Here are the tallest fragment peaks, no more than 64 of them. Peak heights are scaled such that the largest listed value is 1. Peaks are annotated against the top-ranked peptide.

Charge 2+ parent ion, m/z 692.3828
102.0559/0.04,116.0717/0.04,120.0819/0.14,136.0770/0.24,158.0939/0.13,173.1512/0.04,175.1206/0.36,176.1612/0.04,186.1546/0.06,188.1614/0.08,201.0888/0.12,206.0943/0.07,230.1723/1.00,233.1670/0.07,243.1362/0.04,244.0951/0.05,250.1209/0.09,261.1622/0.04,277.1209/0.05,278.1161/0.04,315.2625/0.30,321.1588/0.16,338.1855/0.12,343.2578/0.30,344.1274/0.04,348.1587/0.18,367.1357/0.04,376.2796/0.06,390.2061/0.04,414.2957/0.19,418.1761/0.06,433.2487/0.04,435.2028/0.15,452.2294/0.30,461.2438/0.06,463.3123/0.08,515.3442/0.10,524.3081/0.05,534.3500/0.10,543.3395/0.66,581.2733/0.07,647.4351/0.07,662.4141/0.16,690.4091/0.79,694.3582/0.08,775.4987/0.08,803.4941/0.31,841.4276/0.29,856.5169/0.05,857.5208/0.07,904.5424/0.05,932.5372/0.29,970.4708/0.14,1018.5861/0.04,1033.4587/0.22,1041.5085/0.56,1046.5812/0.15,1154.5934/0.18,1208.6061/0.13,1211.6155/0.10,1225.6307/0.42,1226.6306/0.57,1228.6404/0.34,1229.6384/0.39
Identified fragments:
  102.0559 immonium E
  120.0819 immonium F
  136.0770 immonium Y
  158.0939 y1-17
  175.1206 y1
  201.0888 internal AE
  230.1723 cleaved tag
  233.1670 internal FI-28
  243.1362 internal IE
  244.0951 internal EN
  250.1209 internal NY-28
  261.1622 internal FI
  277.1209 internal EF
  278.1161 internal NY
  315.2625 a1
  321.1588 y2-17
  338.1855 y2
  343.2578 b1
  348.1587 internal AEF
  390.2061 internal EFI
  414.2957 b2
  435.2028 y3-17
  452.2294 y3
  461.2438 internal AEFI
  515.3442 a3
  543.3395 b3
  581.2733 y4
  662.4141 a4
  690.4091 b4
  694.3582 y5
  775.4987 a5
  803.4941 b5
  841.4276 y6
  904.5424 a6
  932.5372 b6
  970.4708 y7
  1018.5861 a7
  1041.5085 y8
  1046.5812 b7
Sequence: (tmt)-IAEFIENYR (confidence 99%)
Modifications: a TMT 6/10/11-plex tag on the N-terminus | Error: +8.2 ppm | Explained intensity: 71% | Bond coverage: 8 of 8 | Protein match: Polyribonucleotide nucleotidyltransferase (pnp, B8FR00) | Protein positions: 216-224 | Observed mass: 1382.751 Da | Residues the ladder does not order: none

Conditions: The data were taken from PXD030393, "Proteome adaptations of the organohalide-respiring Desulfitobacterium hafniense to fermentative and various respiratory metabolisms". Sample origin: Desulfitobacterium hafniense DCB-2. Sample conditions: strain: DCB-2; material: cells; extract: OFF-Gel peptide fraction; fraction: 01. Enzyme used for proteolysis: trypsin. Instrument used: Orbitrap Fusion Lumos. Fragmentation used: HCD.